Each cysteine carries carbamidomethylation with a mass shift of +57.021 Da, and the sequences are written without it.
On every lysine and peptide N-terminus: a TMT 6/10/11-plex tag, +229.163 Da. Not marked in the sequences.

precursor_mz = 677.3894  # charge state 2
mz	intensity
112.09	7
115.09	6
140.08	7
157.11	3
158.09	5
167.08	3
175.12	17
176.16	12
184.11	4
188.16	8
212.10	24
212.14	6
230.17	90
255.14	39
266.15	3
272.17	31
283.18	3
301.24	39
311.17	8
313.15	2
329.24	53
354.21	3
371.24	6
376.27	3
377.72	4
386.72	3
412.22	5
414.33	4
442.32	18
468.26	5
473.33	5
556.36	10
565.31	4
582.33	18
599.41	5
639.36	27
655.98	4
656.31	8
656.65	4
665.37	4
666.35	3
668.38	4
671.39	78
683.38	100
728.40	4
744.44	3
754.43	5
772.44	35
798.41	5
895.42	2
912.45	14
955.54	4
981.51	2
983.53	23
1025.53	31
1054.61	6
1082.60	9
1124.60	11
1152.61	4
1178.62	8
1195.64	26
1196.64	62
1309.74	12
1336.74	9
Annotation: y(1) +R (175.12), y(2) +P (272.17), y(3) +V (371.24), y(5) +PN (582.33), y(6) +T (683.38), y(7) +D (798.41), y(8) +N (912.45), y(9) +I (1025.53), b(1) +V (329.24), b(2) +I (442.32), b(3) +N (556.36), b(4) +D (671.39), b(5) +T (772.44), b(7) +PN (983.53), b(8) +V (1082.60), y(1)-H2O (157.11), y(1)-NH3 (158.09), y(2)-NH3 (255.14), y(3)-NH3 (354.21), y(4)-NH3 (468.26), y(5)-NH3 (565.31), y(6)-H2O (665.37), y(6)-NH3 (666.35), y(8)-NH3 (895.42), b(5)-H2O (754.43), a(1) (301.24), a(2) (414.33), a(5) (744.44), a(7) (955.54), a(8) (1054.61), parent-H2O++ (668.38), int. PN-CO (184.11), int. PN (212.10), int. PNV (311.17), int. TPN (313.15), int. TPNV (412.22), imm R-NH3 (112.09), tag ion (230.17)
Sequence: VINDTPNVPR, confident
Modifications: only the fixed ones
Theoretical neutral mass: 1352.7615 Da
Precursor error: +2.0 ppm
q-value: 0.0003
Taxon: Nematostella vectensis
Observed mass: 1352.764 Da
Order not fixed by the main ion series: P6-N7

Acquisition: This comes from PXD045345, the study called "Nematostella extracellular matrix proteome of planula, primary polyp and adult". Species: Nematostella vectensis. Sample details: material: decellularized mesoglea (extracellular matrix). The proteins underwent trypsin digestion. The data come from Q Exactive.